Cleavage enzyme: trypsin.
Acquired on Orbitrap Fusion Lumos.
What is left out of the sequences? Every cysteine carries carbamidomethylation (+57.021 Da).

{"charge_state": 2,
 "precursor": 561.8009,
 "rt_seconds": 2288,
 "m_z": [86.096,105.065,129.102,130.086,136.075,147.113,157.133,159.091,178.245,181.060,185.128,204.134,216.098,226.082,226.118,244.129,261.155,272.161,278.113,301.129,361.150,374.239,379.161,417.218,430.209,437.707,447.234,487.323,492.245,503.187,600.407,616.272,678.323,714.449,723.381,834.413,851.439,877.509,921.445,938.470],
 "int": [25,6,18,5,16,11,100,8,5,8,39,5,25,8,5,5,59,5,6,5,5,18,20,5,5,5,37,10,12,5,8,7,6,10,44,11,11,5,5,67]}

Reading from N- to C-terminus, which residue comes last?
It is lysine (K).

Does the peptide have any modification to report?
Nope.

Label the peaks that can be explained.
imm. L/I = 86.10, y1-18 = 129.10, y1-17 = 130.09, imm. Y = 136.08, y1 = 147.11, a2 = 157.13, imm. W = 159.09, b2 = 185.13, internal-SQ = 216.10, y2-17 = 244.13, y2 = 261.16, b3 = 272.16, internal-WN = 301.13, internal-SQY-18 = 361.15, internal-SQY = 379.16, y3-17 = 430.21, y3 = 447.23, internal-LSQY = 492.25, y5 = 723.38, y6-17 = 834.41, y6 = 851.44, y7-17 = 921.45, y7 = 938.47

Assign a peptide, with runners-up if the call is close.
ALSQYLWNK
Confidence: high

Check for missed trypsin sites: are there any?
The peptide contains none.

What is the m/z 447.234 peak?
For m/z 447.234, the assignment is y3: the last 3 residues (WNK), charge 1+.

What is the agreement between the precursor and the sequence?
The deviation from the calculated m/z of 561.8007 is +0.3 ppm.